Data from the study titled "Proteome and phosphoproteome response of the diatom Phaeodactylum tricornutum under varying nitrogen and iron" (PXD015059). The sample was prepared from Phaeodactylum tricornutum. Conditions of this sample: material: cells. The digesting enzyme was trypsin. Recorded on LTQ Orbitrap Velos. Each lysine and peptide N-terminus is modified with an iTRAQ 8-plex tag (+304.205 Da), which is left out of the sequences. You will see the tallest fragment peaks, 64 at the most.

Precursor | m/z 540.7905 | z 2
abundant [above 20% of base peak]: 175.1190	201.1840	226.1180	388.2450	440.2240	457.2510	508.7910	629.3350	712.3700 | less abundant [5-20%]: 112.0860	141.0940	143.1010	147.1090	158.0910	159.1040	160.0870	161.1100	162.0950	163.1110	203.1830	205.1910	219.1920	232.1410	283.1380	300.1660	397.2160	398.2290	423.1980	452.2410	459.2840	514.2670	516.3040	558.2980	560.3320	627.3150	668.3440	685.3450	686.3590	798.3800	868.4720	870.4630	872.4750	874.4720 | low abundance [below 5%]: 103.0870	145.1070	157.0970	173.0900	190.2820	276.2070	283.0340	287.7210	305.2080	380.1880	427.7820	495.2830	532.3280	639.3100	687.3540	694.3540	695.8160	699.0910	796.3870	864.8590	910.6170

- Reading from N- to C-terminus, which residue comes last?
  R, that is, arginine.

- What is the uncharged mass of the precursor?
  (m/z − 1.00728) × 2 = 1079.566 Da.

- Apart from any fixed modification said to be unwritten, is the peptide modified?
  Yes, modified as follows: oxidation on M1.

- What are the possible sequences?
  1. M[Oxidation]ATPQGR: 0.99

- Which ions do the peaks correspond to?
  R-NH3 immonium 112.0860; y1-NH3 158.0910; y1 175.1190; y2 232.1410; internal PQG 283.1380; y4-NH3 440.2240; y4 457.2510; b2-CH4SO 459.2840; parent-CH4SO(2+) 508.7910; y5 558.2980; b3-CH4SO 560.3320; y6 629.3350

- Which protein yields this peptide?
  Large ribosomal subunit protein bL34c (rpl34, A0T0G6), residues 24 to 30.

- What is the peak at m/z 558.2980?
  At m/z 558.2980 the ion is y5, which denotes the last 5 residues (TPQGR), charge 1+.